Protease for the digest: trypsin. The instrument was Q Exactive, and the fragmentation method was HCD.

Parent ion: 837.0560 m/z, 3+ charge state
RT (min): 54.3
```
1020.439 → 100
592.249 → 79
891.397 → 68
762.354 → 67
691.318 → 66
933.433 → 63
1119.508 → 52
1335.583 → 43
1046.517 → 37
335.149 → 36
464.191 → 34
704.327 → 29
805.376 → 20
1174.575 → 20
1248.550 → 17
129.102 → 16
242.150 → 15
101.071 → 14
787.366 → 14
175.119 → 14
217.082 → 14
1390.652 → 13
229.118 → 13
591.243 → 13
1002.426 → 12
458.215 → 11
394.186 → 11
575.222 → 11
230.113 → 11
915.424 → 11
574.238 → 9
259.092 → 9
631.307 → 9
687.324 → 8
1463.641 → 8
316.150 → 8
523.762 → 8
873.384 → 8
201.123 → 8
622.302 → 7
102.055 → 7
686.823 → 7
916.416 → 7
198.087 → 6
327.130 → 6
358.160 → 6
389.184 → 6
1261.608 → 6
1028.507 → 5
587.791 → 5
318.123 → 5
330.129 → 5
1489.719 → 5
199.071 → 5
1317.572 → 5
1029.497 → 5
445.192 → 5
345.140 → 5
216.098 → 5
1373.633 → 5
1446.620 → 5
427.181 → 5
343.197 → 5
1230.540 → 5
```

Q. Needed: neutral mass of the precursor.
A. From (m/z − 1.00728) × 3 we get 2508.146 Da.

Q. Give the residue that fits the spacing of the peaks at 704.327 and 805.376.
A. Observed difference: 101.049. Matching residue: threonine (T). Residue mass: 101.048.

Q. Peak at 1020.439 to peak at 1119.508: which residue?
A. For a gap of 99.069, the match is valine (V), with residue mass 99.068.

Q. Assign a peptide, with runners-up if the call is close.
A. KMESDLTQLQSEVEEAVQEC(cam)R
Match probability: 99%

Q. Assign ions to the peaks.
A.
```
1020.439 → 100 [y8]
592.249 → 79 [y4]
891.397 → 68 [y7]
762.354 → 67 [y6]
691.318 → 66 [y5]
933.433 → 63 [b8]
1119.508 → 52 [y9]
1335.583 → 43 [y11]
1046.517 → 37 [b9]
335.149 → 36 [y2]
464.191 → 34 [y3]
704.327 → 29 [b6]
805.376 → 20 [b7]
1174.575 → 20 [b10]
1248.550 → 17 [y10]
129.102 → 16 [unassigned]
242.150 → 15 [internal-QL]
101.071 → 14 [immonium Q]
787.366 → 14 [b7-H2O]
175.119 → 14 [y1]
217.082 → 14 [internal-ES]
1390.652 → 13 [b12]
229.118 → 13 [internal-DL]
591.243 → 13 [b5]
1002.426 → 12 [y8-H2O]
458.215 → 11 [unassigned]
394.186 → 11 [b7-H2O++]
575.222 → 11 [y4-NH3]
230.113 → 11 [internal-TQ]
915.424 → 11 [b8-H2O]
574.238 → 9 [y4-H2O]
259.092 → 9 [internal-EE]
631.307 → 9 [b11++]
687.324 → 8 [b12-H2O++ 13C]
1463.641 → 8 [y12]
316.150 → 8 [internal-SDL]
523.762 → 8 [b9++]
873.384 → 8 [y7-H2O]
201.123 → 8 [internal-DL-CO]
622.302 → 7 [b11-H2O++]
102.055 → 7 [immonium E]
686.823 → 7 [b12-H2O++]
916.416 → 7 [unassigned]
198.087 → 6 [internal-QS-H2O]
327.130 → 6 [internal-QSE-H2O]
358.160 → 6 [internal-EVE]
389.184 → 6 [b3]
1261.608 → 6 [b11]
1028.507 → 5 [b9-H2O]
587.791 → 5 [b10++]
318.123 → 5 [y2-NH3]
330.129 → 5 [internal-EEA]
1489.719 → 5 [b13]
199.071 → 5 [internal-ES-H2O]
1317.572 → 5 [y11-H2O]
1029.497 → 5 [b9-NH3]
445.192 → 5 [internal-ESDL]
345.140 → 5 [internal-QSE]
216.098 → 5 [internal-QS]
1373.633 → 5 [b12-NH3]
1446.620 → 5 [y12-NH3]
427.181 → 5 [unassigned]
343.197 → 5 [internal-LTQ]
1230.540 → 5 [y10-H2O]
```

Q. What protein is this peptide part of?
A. Myosin-6 (MYH6, P13533), residues 1731 to 1751.

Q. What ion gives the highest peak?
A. mz=1020.439; ion=y8; description=the last 8 residues (EEAVQECR), charge 1+

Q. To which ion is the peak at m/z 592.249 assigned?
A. The ion y4 accounts for m/z 592.249: the last 4 residues (QECR), charge 1+.